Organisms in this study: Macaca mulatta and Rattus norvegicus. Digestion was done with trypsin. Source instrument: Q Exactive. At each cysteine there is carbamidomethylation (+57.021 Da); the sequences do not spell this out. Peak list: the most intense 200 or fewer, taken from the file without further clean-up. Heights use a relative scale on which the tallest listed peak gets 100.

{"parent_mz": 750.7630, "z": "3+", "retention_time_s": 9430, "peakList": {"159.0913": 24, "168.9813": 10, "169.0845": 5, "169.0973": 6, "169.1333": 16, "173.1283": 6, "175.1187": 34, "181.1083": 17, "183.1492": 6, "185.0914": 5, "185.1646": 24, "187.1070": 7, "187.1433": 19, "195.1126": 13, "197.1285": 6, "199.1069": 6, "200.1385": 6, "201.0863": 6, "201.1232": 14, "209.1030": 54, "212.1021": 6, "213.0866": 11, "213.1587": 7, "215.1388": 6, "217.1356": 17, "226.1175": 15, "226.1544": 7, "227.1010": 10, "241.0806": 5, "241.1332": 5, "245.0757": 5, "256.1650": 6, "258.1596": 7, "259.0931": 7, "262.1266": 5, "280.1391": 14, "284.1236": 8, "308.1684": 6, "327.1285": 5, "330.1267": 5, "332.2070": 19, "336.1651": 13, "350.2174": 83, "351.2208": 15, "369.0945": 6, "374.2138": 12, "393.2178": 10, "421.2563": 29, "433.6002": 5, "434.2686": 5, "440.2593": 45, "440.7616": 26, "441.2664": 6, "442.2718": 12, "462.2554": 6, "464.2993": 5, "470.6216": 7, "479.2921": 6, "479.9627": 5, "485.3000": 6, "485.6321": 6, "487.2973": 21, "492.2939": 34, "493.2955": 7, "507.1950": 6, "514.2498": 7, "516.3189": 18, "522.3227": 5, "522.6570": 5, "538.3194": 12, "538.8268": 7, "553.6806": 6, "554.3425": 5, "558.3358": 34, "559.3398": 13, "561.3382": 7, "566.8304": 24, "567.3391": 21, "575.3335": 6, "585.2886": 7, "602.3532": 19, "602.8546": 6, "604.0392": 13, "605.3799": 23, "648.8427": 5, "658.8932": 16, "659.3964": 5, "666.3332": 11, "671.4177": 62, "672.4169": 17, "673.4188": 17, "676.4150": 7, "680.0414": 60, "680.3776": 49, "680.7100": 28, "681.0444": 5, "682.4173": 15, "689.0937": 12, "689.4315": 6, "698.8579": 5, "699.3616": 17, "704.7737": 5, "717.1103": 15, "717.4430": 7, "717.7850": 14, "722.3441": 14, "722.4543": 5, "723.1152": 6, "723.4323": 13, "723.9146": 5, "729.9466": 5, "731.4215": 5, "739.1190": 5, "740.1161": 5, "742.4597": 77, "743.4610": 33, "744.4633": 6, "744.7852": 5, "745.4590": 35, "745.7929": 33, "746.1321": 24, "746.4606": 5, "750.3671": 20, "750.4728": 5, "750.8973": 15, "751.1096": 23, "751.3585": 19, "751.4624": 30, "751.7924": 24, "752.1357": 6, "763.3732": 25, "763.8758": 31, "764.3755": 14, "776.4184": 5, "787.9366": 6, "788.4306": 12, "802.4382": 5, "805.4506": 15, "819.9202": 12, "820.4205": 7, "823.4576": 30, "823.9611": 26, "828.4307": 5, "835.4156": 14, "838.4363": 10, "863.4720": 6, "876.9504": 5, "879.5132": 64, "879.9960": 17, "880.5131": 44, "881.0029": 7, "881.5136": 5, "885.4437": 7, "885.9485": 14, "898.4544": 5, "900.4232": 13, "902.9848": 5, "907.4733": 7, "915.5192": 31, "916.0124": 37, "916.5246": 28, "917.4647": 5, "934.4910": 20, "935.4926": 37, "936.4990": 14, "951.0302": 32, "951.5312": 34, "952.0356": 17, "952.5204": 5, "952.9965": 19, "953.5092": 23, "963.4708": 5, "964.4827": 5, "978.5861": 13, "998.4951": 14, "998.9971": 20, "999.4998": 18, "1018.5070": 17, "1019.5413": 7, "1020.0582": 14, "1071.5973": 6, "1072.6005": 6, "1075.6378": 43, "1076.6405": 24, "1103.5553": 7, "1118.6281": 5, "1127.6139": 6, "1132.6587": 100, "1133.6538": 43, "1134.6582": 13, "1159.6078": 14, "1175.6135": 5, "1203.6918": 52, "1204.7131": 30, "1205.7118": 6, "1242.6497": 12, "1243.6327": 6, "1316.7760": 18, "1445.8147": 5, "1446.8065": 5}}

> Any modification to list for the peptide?
No.

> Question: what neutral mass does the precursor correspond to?
(m/z − 1.00728) × 3 = 2249.267 Da.

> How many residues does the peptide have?
The peptide has 22 residues.

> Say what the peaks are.
175.1187 y1 +R | 374.2138 y3 +QA | 487.2973 y4 +I | 558.3358 y5 +A | 671.4177 y6 +L | 742.4597 y7 +A | 879.5132 y8 +H | 440.2593 y8²⁺ | 978.5861 y9 +V | 1075.6378 y10 +P | 538.3194 y10²⁺ | 1132.6587 y11 +G | 566.8304 y11²⁺ | 1203.6918 y12 +A | 602.3532 y12²⁺ | 1316.7760 y13 +L | 658.8932 y13²⁺ | 1445.8147 y14 +E | 787.9366 y15²⁺ +E | 823.4576 y16²⁺ +A | 879.9960 y17²⁺ +L | 915.5192 y18²⁺ +A | 951.0302 y19²⁺ +A | 680.0414 y20³⁺ +H | 213.1587 b2 +LV | 350.2174 b3 +H | 421.2563 b4 +A | 492.2939 b5 +A | 605.3799 b6 +L | 676.4150 b7 +A | 805.4506 b8 +E | 934.4910 b9 +E | 1118.6281 b11 +LA | 332.2070 b3-H2O | 185.1646 a2 | 464.2993 a5 | 169.1333 internal PV-CO | 181.1083 internal HA-CO | 197.1285 internal PV | 201.0863 internal AE | 209.1030 internal HA | 226.1175 internal AGP | 241.0806 internal EE-H2O | 256.1650 internal AAL | 259.0931 internal EE | 280.1391 internal HAA | 330.1267 internal AEE | 351.2208 b3+i | 440.7616 y8²⁺+i | 441.2664 y8²⁺+2i | 493.2955 b5+i | 559.3398 y5+i | 602.8546 y12²⁺+i | 659.3964 y13²⁺+i | 672.4169 y6+i | 680.3776 y20³⁺+i | 680.7100 y20³⁺+2i | 681.0444 y20³⁺+3i | 743.4610 y7+i | 744.4633 y7+2i | 823.9611 y16²⁺+i | 880.5131 y8+i | 881.5136 y8+2i | 951.5312 y19²⁺+i | 952.0356 y19²⁺+2i | 1076.6405 y10+i | 1133.6538 y11+i | 1134.6582 y11+2i | 1446.8065 y14+i

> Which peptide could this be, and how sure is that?
LVHAALAEELAGPVHALAIQAR [0.99]